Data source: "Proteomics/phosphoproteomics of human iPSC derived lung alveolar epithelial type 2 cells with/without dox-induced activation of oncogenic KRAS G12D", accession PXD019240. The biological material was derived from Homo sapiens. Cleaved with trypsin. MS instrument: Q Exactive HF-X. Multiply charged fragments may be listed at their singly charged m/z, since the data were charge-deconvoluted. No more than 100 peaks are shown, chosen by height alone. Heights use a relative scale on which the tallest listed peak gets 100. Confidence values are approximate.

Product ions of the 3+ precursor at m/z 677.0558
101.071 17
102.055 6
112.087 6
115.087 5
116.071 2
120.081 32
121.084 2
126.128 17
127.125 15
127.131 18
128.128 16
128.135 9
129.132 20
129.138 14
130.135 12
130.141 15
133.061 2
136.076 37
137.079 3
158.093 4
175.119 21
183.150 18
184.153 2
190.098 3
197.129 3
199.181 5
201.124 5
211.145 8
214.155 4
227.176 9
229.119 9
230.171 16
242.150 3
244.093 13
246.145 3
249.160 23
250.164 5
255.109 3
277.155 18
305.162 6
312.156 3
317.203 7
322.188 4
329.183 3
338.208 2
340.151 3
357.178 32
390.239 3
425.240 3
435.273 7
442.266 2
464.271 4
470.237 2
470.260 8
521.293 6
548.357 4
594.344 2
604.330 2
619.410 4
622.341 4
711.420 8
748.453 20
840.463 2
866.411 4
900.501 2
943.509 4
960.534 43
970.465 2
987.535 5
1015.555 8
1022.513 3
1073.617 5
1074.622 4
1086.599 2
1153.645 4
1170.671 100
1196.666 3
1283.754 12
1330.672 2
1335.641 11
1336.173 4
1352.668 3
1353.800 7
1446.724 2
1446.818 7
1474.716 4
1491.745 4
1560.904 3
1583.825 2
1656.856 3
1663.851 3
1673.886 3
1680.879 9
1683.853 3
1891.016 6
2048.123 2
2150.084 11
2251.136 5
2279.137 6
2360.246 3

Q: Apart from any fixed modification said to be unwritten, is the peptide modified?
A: Yes, it carries a TMT 6/10/11-plex tag on K13.

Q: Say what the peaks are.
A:
175.119: y1
619.410: y3
748.453: y4
960.534: y6
1073.617: y7
1170.671: y8
1283.754: y9
1446.818: y10
229.119: b2
357.178: b3
470.260: b4
158.093: y1-NH3
943.509: y6-NH3
1153.645: y8-NH3
340.151: b3-NH3
201.124: a2
329.183: a3
442.266: a4
183.150: int. IP-CO
199.181: int. LI-CO
211.145: int. IP
214.155: int. QL-CO
227.176: int. LI
242.150: int. QL
244.093: int. DQ
249.160: int. IY-CO
277.155: int. IY
390.239: int. LIY
101.071: imm(Q)
102.055: imm(E)
112.087: imm(R-NH3)
136.076: imm(Y)
230.171: whole tag
126.128: tag reporter
127.125: tag reporter
127.131: tag reporter
128.128: tag reporter
128.135: tag reporter
129.132: tag reporter
129.138: tag reporter
130.135: tag reporter
130.141: tag reporter
137.079: imm(Y)+i
184.153: int. IP-CO+i
250.164: int. IY-CO+i
1074.622: y7+i

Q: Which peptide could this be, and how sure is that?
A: LDQLIYIPLPDEK[TMT6plex]SR
Confidence: 99%

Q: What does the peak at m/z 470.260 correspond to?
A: Peak m/z 470.260 -> b4: the first 4 residues (LDQL), charge 1+.

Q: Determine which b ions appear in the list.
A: b2, b3 and b4.

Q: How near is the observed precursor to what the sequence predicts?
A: theoretical_mz=677.0559; error=-0.1 ppm.